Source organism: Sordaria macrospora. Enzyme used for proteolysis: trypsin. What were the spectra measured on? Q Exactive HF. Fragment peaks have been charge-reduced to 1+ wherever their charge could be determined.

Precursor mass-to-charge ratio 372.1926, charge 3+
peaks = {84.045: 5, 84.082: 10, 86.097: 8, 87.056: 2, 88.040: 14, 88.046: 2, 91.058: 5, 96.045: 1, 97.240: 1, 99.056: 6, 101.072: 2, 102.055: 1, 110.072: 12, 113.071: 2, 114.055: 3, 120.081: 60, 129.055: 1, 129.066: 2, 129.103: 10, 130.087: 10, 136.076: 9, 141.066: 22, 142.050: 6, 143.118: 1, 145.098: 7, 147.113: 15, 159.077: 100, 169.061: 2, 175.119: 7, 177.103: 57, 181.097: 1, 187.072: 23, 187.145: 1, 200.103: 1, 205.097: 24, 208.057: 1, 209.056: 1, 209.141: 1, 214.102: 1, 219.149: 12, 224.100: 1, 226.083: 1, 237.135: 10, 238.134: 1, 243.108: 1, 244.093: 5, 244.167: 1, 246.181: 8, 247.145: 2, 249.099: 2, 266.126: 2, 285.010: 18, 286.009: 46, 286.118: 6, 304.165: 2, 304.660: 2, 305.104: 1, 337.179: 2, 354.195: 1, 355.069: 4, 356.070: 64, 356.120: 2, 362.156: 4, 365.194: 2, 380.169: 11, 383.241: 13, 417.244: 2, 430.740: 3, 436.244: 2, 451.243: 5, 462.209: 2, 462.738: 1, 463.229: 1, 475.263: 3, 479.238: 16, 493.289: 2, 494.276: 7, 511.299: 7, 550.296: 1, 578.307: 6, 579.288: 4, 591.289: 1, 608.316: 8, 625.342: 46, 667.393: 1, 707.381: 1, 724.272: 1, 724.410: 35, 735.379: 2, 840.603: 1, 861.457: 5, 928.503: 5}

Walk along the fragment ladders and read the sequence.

The precursor is at m/z 372.1926, its charge is 3+, and its neutral mass is 1113.556 Da.

y ladder, read from the C-terminal end, beginning with water plus a proton (19.018):
y1 147.113: +128.095 = K
y2 246.181: +99.068 = V
y3 383.241: +137.060 = H
y4 511.299: +128.058 = Q
y5 625.342: +114.043 = N
y6 724.410: +99.068 = V
y8 928.503: +204.093 = perhaps F + G (order unknown)
Going from the last y ion to the whole peptide (MH+): 186.06 = perhaps W, or A + D, or E + G (order unknown)

The b-ion series, read from the N-terminus, with a start of 1.007 (one proton):
b(n) 187.072: +186.065 = perhaps W, or A + D, or E + G (order unknown)
b(n) 244.093: +57.021 = G

The complement of y 724.410 lies 147.07 from b 244.093: F

Reading, N- to C-terminus: (186.065 Da)GFVNQHVK (unresolved stretches are given as masses).

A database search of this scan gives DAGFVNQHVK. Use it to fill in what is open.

DA accounts for the 186.065 gap (calc. 186.064).
The whole peptide comes to 1113.557 Da, against 1113.556 measured.

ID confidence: confident, 99%
Fragment matches:
ion	m/z
imm(Q-NH3)	84.045
imm(K-NH3)	84.082
imm(N)	87.056
a1	88.040
imm(Q)	101.072
imm(H)	110.072
imm(F)	120.081
internal AG	129.066
y1-H2O	129.103
y1-NH3	130.087
y1	147.113
a2	159.077
b2-H2O	169.061
internal GF-CO	177.103
b2	187.072
internal GF	205.097
internal HV-CO	209.141
internal FV-CO	219.149
b3-H2O	226.083
internal HV	237.135
internal NQ	243.108
b3	244.093
y2	246.181
internal FV	247.145
internal QH	266.126
internal GFV	304.165
y5-NH3++	304.660
y6-NH3++	354.195
internal QHV	365.194
internal NQH	380.169
y3	383.241
y7++	436.244
internal VNQH	479.238
y4-H2O	493.289
y4-NH3	494.276
y4	511.299
y5-NH3	608.316
y5	625.342
y6-NH3	707.381
y6	724.410
y8	928.503